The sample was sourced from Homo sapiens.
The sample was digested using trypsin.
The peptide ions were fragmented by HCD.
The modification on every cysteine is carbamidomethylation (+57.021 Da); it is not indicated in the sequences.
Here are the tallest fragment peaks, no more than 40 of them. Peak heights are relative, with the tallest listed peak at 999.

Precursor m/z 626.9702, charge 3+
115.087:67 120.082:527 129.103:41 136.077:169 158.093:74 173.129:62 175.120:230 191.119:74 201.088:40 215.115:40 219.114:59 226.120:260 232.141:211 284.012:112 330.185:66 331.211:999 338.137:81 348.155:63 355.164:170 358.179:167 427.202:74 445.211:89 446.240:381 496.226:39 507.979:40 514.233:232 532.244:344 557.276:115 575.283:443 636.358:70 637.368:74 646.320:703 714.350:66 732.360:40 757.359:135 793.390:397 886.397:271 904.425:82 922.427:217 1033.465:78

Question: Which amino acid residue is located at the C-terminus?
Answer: R = arginine.

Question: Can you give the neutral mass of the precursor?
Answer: Taking the proton mass 1.00728 off the m/z and then multiplying by 3 gives 1877.889 Da.

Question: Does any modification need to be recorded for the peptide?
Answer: Yes, it bears deamidation on Q13.

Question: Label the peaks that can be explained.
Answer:
120.082: imm(F)
136.077: imm(Y)
158.093: y1-17
173.129: a2
175.120: y1
191.119: int. FA-28
201.088: int. AQ[+0.9840]
215.115: y2-17
219.114: int. FA
226.120: int. PQ
232.141: y2
331.211: y3
338.137: int. YSS
348.155: int. PYS
355.164: int. PQE
358.179: int. PPY
445.211: int. SPPY
446.240: y4
532.244: int. PPYSS
557.276: y5-18
575.283: y5
646.320: y6
714.350: b7-18
732.360: b7
793.390: y7
904.425: y8-18
922.427: y8
1033.465: y9-17

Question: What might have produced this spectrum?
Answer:
* LSPPYSSPQEFAQ[+0.9840]DVGR, secure

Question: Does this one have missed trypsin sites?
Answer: None.

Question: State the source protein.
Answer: Transcription intermediary factor 1-beta (TRIM28, Q13263), residues 751 to 767.